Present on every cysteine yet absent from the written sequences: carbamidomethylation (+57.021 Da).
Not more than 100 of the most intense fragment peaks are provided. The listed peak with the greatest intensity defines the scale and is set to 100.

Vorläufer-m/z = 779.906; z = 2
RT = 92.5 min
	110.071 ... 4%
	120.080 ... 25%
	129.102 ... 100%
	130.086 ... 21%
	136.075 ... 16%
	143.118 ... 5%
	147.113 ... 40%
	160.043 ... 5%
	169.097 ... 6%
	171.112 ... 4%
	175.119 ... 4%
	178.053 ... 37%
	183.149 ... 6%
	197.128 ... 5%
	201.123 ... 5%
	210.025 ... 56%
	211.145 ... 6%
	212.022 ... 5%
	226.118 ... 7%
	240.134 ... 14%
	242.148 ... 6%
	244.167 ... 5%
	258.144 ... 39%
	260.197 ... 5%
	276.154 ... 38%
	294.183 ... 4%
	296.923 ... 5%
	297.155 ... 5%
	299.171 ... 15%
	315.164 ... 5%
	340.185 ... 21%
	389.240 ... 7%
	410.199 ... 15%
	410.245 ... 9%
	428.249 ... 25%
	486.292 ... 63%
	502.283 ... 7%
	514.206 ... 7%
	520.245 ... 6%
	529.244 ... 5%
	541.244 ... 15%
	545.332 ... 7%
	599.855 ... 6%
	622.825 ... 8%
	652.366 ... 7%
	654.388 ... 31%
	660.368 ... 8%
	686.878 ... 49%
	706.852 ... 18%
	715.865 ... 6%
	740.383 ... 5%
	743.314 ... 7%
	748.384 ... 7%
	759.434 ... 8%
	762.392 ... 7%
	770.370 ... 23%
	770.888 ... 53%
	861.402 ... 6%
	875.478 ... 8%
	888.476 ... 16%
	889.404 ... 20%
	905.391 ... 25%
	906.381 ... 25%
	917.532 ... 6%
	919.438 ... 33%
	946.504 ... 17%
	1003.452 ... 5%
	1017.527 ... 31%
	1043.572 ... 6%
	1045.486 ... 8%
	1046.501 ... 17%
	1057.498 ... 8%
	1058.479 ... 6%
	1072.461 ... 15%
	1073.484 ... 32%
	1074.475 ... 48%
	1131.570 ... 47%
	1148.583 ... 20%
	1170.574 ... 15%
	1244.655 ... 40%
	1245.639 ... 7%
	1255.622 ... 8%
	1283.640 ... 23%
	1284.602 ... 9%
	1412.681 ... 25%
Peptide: ADKLNEEVRDLEK
Est. probability: 99%
Alternative assignments: none
Formula: C65H111N19O25; Calculated mass: 1557.7999 Da; Matched intensity: 40%; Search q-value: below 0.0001; From protein: Tropomyosin-2 (Tm2, P09491); Residues: 36-48; Order not shown by the fragments: A1-D2, R9-D10
Explained peaks: 129.10 y1-H2O | 130.09 y1-NH3 | 147.11 y1 | 258.14 y2-H2O | 276.15 y2 | 297.16 b3-H2O | 315.16 b3 | 389.24 y3 | 410.25 b4-H2O | 428.25 b4 | 622.83 y10 2+ | 660.37 y5 | 686.88 y11 2+ | 706.85 b12 2+ | 759.43 y6 | 888.48 y7 | 1017.53 y8 | 1131.57 y9 | 1170.57 b10 | 1244.66 y10 | 1283.64 b11 | 1412.68 b12

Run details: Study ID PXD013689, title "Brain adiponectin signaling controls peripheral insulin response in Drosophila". Sample organism: Drosophila melanogaster. Recorded for this sample: material: whole larvae lysate; extract: anti-Myc immunoprecipitation. Proteolysis was carried out with trypsin. The mass spectrometer used for acquisition was Q Exactive.